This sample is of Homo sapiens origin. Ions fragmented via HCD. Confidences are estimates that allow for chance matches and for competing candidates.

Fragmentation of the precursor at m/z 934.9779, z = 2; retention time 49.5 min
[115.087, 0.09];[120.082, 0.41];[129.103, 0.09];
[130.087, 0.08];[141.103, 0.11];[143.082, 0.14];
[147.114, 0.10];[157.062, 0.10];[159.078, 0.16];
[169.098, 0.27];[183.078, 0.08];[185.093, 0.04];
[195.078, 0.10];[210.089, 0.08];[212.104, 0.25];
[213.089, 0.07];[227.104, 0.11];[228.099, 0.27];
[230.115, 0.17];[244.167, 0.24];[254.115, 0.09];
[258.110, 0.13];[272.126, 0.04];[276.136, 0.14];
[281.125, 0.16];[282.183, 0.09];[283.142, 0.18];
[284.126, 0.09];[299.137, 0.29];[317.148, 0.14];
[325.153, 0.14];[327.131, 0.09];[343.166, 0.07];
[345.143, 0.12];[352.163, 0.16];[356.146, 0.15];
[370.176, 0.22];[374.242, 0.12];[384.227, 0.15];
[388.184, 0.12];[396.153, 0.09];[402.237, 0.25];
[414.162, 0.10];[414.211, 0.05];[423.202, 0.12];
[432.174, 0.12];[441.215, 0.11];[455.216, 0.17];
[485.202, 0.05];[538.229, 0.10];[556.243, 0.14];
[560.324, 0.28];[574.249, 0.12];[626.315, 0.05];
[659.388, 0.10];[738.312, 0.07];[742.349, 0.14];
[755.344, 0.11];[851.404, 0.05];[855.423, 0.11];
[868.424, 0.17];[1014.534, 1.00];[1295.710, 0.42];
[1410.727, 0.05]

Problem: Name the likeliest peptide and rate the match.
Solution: AASSAADPAIPEEVWNIK (secure)

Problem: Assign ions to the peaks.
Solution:
mz,ion
115.087,a2
129.103,y1-H2O
130.087,y1-NH3
141.103,internal-PA-CO
143.082,b2
147.114,y1
159.078,internal-AS
169.098,internal-PA
185.093,internal-DP-CO
212.104,b3-H2O
213.089,internal-DP
227.104,internal-PE
230.115,b3
258.110,internal-AAD
282.183,internal-PAI
284.126,internal-ADP
299.137,b4-H2O
317.148,b4
345.143,internal-SAAD
356.146,internal-PEE
370.176,b5-H2O
374.242,y3
388.184,b5
441.215,b6-H2O
455.216,internal-PEEV
556.243,b7-H2O
560.324,y4
574.249,b7
659.388,y5
742.349,b9
755.344,internal-PEEVWN
855.423,b10
1014.534,y8
1295.710,y11
1410.727,y12

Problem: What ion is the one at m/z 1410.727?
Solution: m/z: 1410.727 | Ion: y12 | Description: the last 12 residues (DPAIPEEVWNIK), charge 1+

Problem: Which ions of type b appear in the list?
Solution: b2, b3, b4, b5, b7, b9 and b10.

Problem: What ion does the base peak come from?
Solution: The peak at m/z 1014.534 is the ion y8, which here means the last 8 residues (PEEVWNIK), charge 1+.

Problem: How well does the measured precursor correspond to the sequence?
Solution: The calculated m/z is 934.9731, so the error is +5.2 ppm.